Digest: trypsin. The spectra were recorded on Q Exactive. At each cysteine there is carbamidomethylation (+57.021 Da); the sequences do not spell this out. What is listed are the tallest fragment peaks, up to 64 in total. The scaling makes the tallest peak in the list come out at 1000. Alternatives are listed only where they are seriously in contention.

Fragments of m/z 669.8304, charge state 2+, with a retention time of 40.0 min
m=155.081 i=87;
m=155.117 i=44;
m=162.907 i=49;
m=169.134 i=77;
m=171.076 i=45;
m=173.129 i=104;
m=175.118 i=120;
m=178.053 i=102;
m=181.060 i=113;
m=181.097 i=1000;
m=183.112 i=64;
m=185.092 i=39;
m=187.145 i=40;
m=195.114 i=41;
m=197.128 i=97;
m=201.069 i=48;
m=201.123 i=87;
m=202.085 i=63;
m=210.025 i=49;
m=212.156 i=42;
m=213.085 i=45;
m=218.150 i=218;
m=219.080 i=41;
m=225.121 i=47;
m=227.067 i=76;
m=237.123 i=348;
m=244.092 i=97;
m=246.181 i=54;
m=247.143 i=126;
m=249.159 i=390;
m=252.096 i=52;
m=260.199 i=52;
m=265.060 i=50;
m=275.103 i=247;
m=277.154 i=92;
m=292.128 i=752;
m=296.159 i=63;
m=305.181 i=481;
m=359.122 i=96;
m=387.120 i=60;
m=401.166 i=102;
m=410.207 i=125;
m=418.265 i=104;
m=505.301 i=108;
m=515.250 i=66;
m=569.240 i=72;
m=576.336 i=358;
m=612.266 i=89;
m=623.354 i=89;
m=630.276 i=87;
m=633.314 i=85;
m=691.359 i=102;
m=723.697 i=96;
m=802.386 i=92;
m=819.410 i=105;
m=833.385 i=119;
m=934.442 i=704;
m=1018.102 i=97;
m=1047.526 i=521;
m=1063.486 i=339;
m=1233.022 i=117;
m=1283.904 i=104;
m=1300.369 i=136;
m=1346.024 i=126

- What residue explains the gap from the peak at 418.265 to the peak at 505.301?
  A difference of 87.036 is observed; it matches serine (S), residue mass 87.032.

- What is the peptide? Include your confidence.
  YQLDQDASISAK
Est. probability: 0.99

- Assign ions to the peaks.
  201.123 y2-NH3 | 218.150 y2 | 244.092 internal DQ | 275.103 b2-NH3 | 292.128 b2 | 305.181 y3 | 410.207 y8 2+ | 418.265 y4 | 505.301 y5 | 576.336 y6 | 630.276 b5-H2O | 691.359 y7 | 802.386 y8-NH3 | 819.410 y8 | 934.442 y9 | 1047.526 y10